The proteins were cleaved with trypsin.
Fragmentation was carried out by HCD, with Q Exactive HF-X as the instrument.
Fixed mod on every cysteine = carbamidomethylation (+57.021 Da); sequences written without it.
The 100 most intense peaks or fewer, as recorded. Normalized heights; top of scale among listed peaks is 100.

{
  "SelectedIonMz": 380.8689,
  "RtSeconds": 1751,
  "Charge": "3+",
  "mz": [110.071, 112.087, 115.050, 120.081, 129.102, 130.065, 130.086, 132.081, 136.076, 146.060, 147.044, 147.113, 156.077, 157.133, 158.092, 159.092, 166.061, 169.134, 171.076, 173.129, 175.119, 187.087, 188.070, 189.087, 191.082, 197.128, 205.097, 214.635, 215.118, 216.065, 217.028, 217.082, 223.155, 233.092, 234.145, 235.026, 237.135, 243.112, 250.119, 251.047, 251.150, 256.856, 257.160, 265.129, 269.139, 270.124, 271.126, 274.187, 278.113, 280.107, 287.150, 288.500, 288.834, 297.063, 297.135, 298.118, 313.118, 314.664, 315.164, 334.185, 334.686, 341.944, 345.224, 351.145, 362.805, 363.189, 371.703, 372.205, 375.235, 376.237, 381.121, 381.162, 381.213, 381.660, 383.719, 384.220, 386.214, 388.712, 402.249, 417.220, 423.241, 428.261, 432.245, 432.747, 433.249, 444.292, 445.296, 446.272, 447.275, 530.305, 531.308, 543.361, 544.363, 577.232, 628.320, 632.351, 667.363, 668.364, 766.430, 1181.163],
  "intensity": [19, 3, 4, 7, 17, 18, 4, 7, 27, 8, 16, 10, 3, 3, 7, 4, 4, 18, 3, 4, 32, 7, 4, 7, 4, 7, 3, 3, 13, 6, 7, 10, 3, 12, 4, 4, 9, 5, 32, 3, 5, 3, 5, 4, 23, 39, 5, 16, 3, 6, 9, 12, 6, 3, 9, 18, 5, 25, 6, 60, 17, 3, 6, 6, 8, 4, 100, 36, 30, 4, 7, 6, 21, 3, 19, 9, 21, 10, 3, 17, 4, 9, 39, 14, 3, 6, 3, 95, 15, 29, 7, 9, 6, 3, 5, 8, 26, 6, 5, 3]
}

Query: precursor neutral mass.
1139.585 Da, i.e. (m/z − 1.00728) × 3.

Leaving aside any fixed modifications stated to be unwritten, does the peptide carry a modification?
The answer is no.

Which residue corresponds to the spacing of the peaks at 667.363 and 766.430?
The interval measures 99.067 and matches valine (V), residue mass 99.068.

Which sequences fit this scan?
  NYPVHLQNR | almost certain

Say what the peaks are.
110.071 -> imm H, 112.087 -> imm R-NH3, 136.076 -> imm Y, 158.092 -> y(1)-NH3, 175.119 -> y(1), 250.119 -> a(2), 278.113 -> b(2), 288.500 -> y(7)^3+, 288.834 -> y(7)^3+ iso1, 334.185 -> y(5)^2+, 334.686 -> y(5)^2+ iso1, 383.719 -> y(6)^2+, 384.220 -> y(6)^2+ iso1, 417.220 -> y(3), 432.245 -> y(7)^2+, 432.747 -> y(7)^2+ iso1, 433.249 -> y(7)^2+ iso2, 530.305 -> y(4), 531.308 -> y(4) iso1, 667.363 -> y(5), 668.364 -> y(5) iso1, 766.430 -> y(6)